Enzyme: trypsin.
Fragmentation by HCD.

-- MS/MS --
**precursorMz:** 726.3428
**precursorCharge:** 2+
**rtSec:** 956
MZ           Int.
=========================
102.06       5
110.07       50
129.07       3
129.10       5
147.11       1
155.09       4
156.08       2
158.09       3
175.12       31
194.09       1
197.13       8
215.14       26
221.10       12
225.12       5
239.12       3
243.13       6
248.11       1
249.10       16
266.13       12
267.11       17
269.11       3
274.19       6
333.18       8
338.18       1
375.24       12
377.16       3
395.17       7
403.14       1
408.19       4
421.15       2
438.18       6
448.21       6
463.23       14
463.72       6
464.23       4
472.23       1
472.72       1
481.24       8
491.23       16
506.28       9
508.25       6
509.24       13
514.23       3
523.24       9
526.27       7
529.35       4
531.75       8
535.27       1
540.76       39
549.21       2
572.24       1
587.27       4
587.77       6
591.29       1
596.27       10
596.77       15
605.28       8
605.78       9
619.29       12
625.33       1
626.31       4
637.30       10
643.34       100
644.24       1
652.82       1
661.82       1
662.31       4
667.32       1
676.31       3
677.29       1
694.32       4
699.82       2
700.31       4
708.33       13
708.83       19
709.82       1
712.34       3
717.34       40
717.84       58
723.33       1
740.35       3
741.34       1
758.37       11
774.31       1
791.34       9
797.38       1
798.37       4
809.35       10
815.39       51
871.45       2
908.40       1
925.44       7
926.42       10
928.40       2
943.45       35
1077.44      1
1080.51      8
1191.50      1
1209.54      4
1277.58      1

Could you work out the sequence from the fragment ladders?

Since the precursor at m/z 726.3428 has charge 2+, its neutral mass is 1450.671 Da.

y series, reading in from the C-terminus, initial value water plus a proton (19.018):
y1 175.12: +156.10 = R
y2 274.19: +99.07 = V
y3 375.24: +101.05 = T
y4 506.28: +131.04 = M
y5 643.34: +137.06 = H
y6 758.37: +115.03 = a gap consistent with D
y7 815.39: +57.02 = G
y8 943.45: +128.06 = Q
y9 1080.51: +137.06 = H
From the final y ion to the full peptide (MH+): 371.17 = a gap, left open

b ladder as read from the N-terminus, with a proton (1.007) as the base:
b2 243.13: +242.12 = perhaps E + L/I, or K + N (order unknown)
b4 509.24: +266.11 = perhaps E + H (order unknown)
b5 637.30: +128.06 = Q
b6 694.32: +57.02 = G
b7 809.35: +115.03 = a gap consistent with D
b9 1077.44: +268.09 = perhaps H + M (order unknown)
From the last b ion to the whole peptide (MH+ - H2O): 356.23 = a gap, left open

Given the precursor mass, the b ion at 243.13 and the y ion at 1080.51 break bonds that are 129.05 apart: E

Reading, N- to C-terminus: {242.12}EHQG{115.03}HMTVR (unresolved stretches are given as masses).

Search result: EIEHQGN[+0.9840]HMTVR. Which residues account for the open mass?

242.12 = EI (calculated 242.127)
115.03 = N[+0.9840] (calculated 115.027)
Peptide mass: 1450.662 Da (calculated).

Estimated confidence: very high
Fragment annotation: 643.34 y5; 717.84 prec-NH3++; 815.39 y7; 110.07 imm. H; 717.34 prec-H2O++; 540.76 y9++; 943.45 y8; 175.12 y1; 215.14 a2; 267.11 internal-EH; 249.10 internal-EH-H2O; 491.23 b4-H2O; 509.24 b4; 266.13 internal-HQ; 619.29 b5-H2O; 375.24 y3; 758.37 y6; 809.35 b7; 637.30 b5; 596.27 y10-H2O++; 926.42 y8-NH3; 791.34 b7-H2O; 506.28 y4; 605.78 y10++ isotope; 605.28 y10++; 531.75 y9-H2O++; 481.24 a4; 1080.51 y9; 395.17 internal-EHQ; 925.44 y8-H2O; 508.25 internal-IEHQ; 438.18 internal-HQGN[+0.9840]; 463.72 y8-NH3++; 243.13 b2; 274.19 y2; 225.12 b2-H2O; 102.06 a1; 694.32 b6; 798.37 y7-NH3; 626.31 y5-NH3; 239.12 internal-EH-CO; 377.16 internal-EHQ-H2O; 740.35 y6-H2O; 676.31 b6-H2O; 158.09 y1-NH3; 269.11 internal-HM; 928.40 b8-H2O; 661.82 y11++; 472.72 y8++ isotope; 797.38 y7-H2O; 625.33 y5-H2O; 677.29 b6-NH3; 472.23 y8++; 1077.44 b9; 1277.58 b11; 741.34 y6-NH3; 652.82 y11-H2O++